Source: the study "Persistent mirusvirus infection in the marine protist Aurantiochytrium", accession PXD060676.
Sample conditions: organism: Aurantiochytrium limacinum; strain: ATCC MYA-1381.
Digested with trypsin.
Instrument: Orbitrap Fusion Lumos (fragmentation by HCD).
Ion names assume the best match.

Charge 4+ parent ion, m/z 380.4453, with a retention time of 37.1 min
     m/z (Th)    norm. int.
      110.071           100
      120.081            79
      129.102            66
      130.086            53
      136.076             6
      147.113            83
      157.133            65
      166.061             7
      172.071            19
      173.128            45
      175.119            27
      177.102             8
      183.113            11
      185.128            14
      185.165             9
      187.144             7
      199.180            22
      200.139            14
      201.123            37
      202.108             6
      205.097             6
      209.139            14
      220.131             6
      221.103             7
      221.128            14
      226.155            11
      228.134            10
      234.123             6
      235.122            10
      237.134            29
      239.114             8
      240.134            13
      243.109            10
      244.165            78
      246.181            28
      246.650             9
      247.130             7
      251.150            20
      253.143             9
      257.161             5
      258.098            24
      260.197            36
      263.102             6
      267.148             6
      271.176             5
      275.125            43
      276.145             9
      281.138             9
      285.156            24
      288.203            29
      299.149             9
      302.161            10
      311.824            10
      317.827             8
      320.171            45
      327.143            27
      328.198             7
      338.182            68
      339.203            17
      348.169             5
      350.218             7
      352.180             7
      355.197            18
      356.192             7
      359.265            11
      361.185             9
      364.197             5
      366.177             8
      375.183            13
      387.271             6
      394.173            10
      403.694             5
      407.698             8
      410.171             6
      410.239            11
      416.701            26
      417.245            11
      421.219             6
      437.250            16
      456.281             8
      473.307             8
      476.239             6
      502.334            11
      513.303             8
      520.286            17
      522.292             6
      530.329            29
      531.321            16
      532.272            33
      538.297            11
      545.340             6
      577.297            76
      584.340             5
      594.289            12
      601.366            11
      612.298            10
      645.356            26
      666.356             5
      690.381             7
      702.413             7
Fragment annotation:
mz,ion
110.071,imm. H
120.081,imm. F
129.102,y1-H2O
130.086,y1-NH3
147.113,y1
247.130,a2
260.197,y2
275.125,b2
320.171,internal HTV-H2O
338.182,internal HTV
366.177,b6-H2O^2
375.183,b6^2
394.173,b3-H2O
410.171,internal FFD
416.701,b7-H2O^2
522.292,y4
594.289,b5-H2O
612.298,b5
Interpretation: HHHTVHTFFDIK (confident)
Precursor error: -0.5 ppm
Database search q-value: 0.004
Precursor neutral mass: 1517.752 Da
Stretches of unproven order: H3-V5, T7-F8, F9-D10